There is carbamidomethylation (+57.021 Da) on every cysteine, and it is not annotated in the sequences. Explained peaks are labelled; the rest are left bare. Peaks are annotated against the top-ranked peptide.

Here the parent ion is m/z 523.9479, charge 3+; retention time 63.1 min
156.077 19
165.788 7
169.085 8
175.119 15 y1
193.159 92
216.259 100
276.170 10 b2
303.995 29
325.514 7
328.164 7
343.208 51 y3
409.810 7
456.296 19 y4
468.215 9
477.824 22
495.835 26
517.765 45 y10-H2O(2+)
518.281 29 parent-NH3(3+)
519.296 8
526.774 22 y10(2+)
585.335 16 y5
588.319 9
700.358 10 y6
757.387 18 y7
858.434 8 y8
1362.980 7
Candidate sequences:
* FKLEPPTGDELPAR: almost certain, 99%
Theoretical neutral mass: 1568.8199 Da
Species: Danio rerio

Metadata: The sample originates from Danio rerio. Study of the role of Bbs1/BBSome in zebrafish photoreceptor outer segment protein composition. Outer segments were mechanically isolated and sucrose-gradient enriched from adult (5 month) zygotic bbs1 mutants and wild-type sibling controls (4 pooled samples each) and analysed by label-free quantitative proteomics. The proteins were cleaved with trypsin. The peptide ions were fragmented by HCD; the mass spectrometer was Q Exactive HF.